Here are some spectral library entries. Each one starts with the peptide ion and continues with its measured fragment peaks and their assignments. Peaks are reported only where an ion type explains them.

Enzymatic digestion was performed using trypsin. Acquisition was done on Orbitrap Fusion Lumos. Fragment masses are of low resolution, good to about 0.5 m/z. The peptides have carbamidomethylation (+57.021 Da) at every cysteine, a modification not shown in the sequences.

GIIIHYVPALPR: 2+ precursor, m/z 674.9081
Mz 952.56, y 63.66, ann y8
Mz 815.53, y 67.61, ann y7
Mz 652.38, y 50.34, ann y6
Mz 553.39, y 65.41, ann y5
Mz 284.25, y 100.00, ann b3
Mz 175.18, y 36.56, ann y1
Mz 171.18, y 32.56, ann b2
Mz 110.15, y 42.06, ann immonium H
Match confidence: 0.99

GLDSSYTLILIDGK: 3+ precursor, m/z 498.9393
Mz 771.45, y 30.18, ann y7
Mz 658.41, y 53.92, ann y6
Mz 546.30, y 28.35, ann y5 iso1
Mz 545.37, y 94.01, ann y5
Mz 432.28, y 78.67, ann y4
Mz 386.18, y 42.23, ann y7++
Mz 319.21, y 63.83, ann y3
Mz 204.17, y 35.94, ann y2
Mz 187.13, y 33.25, ann y2-NH3 or b4++
Mz 171.15, y 40.49, ann b2
Mz 143.18, y 100.00, ann a2
Mz 136.20, y 67.96, ann immonium Y
Mz 129.21, y 47.69, ann y1-H2O
Match confidence: 0.99

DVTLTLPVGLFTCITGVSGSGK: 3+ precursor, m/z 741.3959
Mz 1004.49, y 29.20, ann y20++
Mz 965.45, y 29.47, ann y10
Mz 806.41, y 23.99, ann y9 iso1
Mz 805.46, y 36.57, ann y9
Mz 790.69, y 28.20, ann y16++
Mz 692.35, y 83.64, ann y8
Mz 625.41, y 28.76, ann b6-H2O
Mz 615.39, y 23.06, ann a6
Mz 607.20, y 32.89, ann y12++
Mz 592.31, y 27.69, ann y7 iso1
Mz 591.27, y 65.33, ann y7
Mz 534.30, y 31.91, ann y6
Mz 512.27, y 35.25, ann b5-H2O
Mz 435.18, y 53.12, ann y5
Mz 429.24, y 28.32, ann b4
Mz 411.21, y 41.60, ann b4-H2O
Mz 348.25, y 26.10, ann y4
Mz 316.21, y 76.12, ann b3
Mz 215.12, y 59.33, ann b2
Mz 187.07, y 100.00, ann a2
Mz 120.09, y 67.43, ann immonium F
Match confidence: 0.99